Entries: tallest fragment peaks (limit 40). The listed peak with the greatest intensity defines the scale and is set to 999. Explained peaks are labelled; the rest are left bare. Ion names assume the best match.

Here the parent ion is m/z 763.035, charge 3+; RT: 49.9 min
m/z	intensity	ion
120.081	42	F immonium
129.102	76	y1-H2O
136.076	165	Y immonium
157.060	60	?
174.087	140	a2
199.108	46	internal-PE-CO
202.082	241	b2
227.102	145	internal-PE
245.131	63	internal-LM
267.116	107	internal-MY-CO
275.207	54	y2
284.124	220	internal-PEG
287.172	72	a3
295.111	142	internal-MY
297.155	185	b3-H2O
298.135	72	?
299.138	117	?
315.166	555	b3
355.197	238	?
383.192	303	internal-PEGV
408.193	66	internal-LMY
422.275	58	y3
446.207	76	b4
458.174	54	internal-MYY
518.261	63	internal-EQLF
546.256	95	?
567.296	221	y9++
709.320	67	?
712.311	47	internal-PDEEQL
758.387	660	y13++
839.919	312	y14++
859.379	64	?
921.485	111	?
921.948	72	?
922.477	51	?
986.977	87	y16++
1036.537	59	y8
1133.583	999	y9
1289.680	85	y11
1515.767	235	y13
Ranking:
* NSLMYYPEGVPDEEQLFKK, 99%
Elemental formula: C104H155N23O33S
Matched intensity: 86%
Organism: Homo sapiens
Measured neutral mass: 2286.083 Da

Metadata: This sample is of Homo sapiens origin. Proteins were digested with trypsin. Which fragmentation method? HCD.